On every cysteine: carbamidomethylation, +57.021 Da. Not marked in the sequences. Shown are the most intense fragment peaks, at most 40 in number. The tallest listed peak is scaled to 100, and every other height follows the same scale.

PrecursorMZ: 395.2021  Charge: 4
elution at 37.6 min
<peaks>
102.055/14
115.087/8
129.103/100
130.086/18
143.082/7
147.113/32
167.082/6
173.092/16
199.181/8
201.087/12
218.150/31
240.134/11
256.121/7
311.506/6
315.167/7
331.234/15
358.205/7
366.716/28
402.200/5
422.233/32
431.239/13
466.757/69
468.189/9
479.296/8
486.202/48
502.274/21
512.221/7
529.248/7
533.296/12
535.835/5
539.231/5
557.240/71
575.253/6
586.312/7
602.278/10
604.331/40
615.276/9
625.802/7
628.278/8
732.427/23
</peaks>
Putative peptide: EMKDAAAEKASDIAK, 0.99
Mods: none | Calculated monoisotopic mass: 1576.7767 Da | Order not fixed by the main ion series: E1-A5, S11-D12
Ions assigned: y1 (147.113) | y2 (218.150) | y3 (331.234) | y5 (533.296) | y6 (604.331) | y7 (732.427) | y7++ (366.716) | y8++ (431.239) | y9++ (466.757) | y9+++ (311.506) | y10++ (502.274) | b5 (575.253) | y1-H2O (129.103) | y1-NH3 (130.086) | y7-NH3++ (358.205) | y8-H2O++ (422.233) | b4-H2O (486.202) | b5-H2O (557.240) | b6-H2O (628.278) | b12-H2O++ (615.276) | a1 (102.055) | int. AA-CO (115.087) | int. AA (143.082) | int. AE-CO (173.092) | int. AE (201.087) | int. KDA (315.167) | int. KASD (402.200)

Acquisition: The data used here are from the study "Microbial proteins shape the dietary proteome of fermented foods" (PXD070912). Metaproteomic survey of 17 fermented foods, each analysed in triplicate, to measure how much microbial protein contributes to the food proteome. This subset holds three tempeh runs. Conditions of this sample: material: tempeh; extract: SDS lysate, S-Trap tryptic peptides. The digesting enzyme was trypsin. Instrument = Orbitrap Exploris 480; fragmentation = HCD.